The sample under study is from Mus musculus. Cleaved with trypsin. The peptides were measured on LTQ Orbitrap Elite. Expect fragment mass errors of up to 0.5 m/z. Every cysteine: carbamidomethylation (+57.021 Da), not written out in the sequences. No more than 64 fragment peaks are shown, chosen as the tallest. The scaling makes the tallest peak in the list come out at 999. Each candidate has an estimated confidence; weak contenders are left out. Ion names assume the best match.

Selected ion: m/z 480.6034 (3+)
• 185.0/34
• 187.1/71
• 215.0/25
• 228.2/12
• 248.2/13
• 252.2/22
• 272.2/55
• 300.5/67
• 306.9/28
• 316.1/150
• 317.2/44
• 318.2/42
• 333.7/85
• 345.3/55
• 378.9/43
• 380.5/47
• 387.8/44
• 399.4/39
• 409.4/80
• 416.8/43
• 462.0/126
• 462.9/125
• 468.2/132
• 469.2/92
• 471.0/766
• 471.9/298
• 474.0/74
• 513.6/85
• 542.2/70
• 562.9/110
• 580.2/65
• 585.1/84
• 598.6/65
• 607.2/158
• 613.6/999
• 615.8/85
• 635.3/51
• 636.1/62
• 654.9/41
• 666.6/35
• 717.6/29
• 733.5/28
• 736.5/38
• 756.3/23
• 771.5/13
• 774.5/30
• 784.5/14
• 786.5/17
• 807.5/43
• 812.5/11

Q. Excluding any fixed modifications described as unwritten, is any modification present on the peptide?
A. Negative.

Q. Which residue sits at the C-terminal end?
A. That is arginine (R).

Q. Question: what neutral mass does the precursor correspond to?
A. M = (m/z − 1.00728) × 3 = 1438.788 Da.

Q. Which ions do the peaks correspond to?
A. [(272.2, "y2 +PR"), (513.6, "y9^2"), (562.9, "y10^2 +V"), (613.6, "y11^2 +T"), (409.4, "y11^3"), (215.0, "b2 +TI"), (316.1, "b3 +T"), (585.1, "b11^2")]

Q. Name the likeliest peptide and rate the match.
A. TITVGRPDKAEPR [near certain, 98%]

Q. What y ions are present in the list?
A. y2, y9, y10 and y11.

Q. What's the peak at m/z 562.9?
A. Identity of m/z 562.9: y10^2 - the last 10 residues (VGRPDKAEPR), charge 2+.

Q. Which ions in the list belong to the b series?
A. b2, b3 and b11.